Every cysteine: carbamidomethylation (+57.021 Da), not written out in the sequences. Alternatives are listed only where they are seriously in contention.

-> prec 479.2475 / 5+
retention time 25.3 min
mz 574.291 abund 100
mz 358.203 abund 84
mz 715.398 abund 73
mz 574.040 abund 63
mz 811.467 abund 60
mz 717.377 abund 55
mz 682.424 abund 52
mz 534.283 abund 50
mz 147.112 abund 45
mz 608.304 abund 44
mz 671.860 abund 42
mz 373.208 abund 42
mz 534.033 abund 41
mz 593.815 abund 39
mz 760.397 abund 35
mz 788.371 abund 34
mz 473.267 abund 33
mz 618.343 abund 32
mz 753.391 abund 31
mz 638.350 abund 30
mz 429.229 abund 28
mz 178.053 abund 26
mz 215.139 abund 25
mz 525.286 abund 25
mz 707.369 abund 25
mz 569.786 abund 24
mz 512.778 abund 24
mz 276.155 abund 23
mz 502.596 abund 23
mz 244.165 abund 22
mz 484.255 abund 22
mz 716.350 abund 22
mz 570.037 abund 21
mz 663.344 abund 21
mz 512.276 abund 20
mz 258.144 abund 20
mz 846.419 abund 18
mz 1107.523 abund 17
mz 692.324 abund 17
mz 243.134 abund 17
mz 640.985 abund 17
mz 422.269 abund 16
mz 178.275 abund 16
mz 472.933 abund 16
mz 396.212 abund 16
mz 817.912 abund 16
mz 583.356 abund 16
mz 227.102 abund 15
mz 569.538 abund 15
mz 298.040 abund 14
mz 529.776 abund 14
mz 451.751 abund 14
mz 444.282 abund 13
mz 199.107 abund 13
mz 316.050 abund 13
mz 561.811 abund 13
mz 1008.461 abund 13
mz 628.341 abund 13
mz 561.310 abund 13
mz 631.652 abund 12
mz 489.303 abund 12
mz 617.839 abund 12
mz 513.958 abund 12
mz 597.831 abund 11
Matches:
* VCQRLTEYGVHFHRVHPEK, near certain, 99%
Molecular formula: C106H162N34O28S
Theoretical neutral mass: 2391.2019 Da
Precursor error: -0.3 ppm
Cleavages seen: 10 of 18
Neutral mass: 2391.201 Da
Stretches of unproven order: V1-T6, H13-H16
Annotation: 147.112 (y1) | 276.155 (y2) | 373.208 (y3) | 451.751 (y7(2+)) | 525.286 (y8(2+)) | 593.815 (y9(2+)) | 396.212 (y9(3+)) | 671.860 (y11(2+)) | 753.391 (y12(2+)) | 502.596 (y12(3+)) | 817.912 (y13(2+)) | 1107.523 (b9) | 258.144 (y2-H2O) | 663.344 (y11-NH3(2+))

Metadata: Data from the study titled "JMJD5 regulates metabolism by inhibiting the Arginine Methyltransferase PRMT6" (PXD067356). The study's record names Homo sapiens and Mus musculus. Sample details: genotype: JMJD5 catalytically dead mutant. The digesting enzyme was trypsin. The instrument in this experiment was Orbitrap Fusion Lumos; ions were fragmented by HCD.